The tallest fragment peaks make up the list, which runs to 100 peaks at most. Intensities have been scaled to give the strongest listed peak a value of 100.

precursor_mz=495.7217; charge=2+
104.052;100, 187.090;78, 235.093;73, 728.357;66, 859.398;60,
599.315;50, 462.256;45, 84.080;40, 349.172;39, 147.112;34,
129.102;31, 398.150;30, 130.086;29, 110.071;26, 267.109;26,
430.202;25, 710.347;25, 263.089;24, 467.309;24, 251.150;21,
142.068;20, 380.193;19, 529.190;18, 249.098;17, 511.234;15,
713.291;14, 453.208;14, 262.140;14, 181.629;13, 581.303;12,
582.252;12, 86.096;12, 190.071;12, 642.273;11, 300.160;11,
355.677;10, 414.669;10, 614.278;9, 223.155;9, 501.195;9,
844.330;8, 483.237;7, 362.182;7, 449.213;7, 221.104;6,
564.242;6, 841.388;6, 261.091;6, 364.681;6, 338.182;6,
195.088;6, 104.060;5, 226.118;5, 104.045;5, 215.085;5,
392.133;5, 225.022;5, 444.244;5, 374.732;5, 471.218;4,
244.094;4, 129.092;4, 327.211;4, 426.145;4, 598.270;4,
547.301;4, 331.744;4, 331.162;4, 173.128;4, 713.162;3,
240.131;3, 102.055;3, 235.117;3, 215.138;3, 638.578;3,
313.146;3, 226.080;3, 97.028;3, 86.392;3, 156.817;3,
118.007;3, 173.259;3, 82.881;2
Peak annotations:
- 147.112: y1 +K
- 262.140: y2 +D
- 349.172: y3 +S
- 462.256: y4 +L
- 599.315: y5 +H
- 300.160: y5^2
- 728.357: y6 +E
- 364.681: y6^2
- 859.398: y7 +M
- 430.202: y7^2
- 263.089: b2 +MM
- 392.133: b3 +E
- 529.190: b4 +H
- 642.273: b5 +L
- 844.330: b7 +SD
- 129.102: y1-H2O
- 130.086: y1-NH3
- 331.162: y3-H2O
- 444.244: y4-H2O
- 581.303: y5-H2O
- 710.347: y6-H2O
- 355.677: y6-H2O^2
- 841.388: y7-H2O
- 235.093: a2
- 501.195: a4
- 614.278: a5
- 223.155: int HL-CO
- 249.098: int EH-H2O
- 251.150: int HL
- 261.091: int ME
- 267.109: int EH
- 338.182: int HLS
- 362.182: int EHL-H2O
- 380.193: int EHL
- 398.150: int MEH
- 453.208: int HLSD
- 511.234: int MEHL
- 84.080: immonium K-NH3
- 86.096: immonium L/I
- 102.055: immonium E
- 104.052: immonium M
- 110.071: immonium H
Best candidate: MMEHLSDK (99%)
PTMs: none; Formula: C40H67N11O14S2; Theoretical neutral mass: 989.4310 Da; Matched intensity: 75%; Measured neutral mass: 989.429 Da; Cleavage: one end was not made by the enzyme; Order taken from the database: none

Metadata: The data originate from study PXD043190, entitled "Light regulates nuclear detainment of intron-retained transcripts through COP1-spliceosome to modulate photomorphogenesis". The specimen is from Arabidopsis thaliana. Sample conditions: genotype: DCS2 overexpression (YFP tag); treatment: immunoprecipitation bait DCS2 (YFP tag). Protease for the digest: trypsin. MS2 spectra: HCD, acquired on Orbitrap Fusion.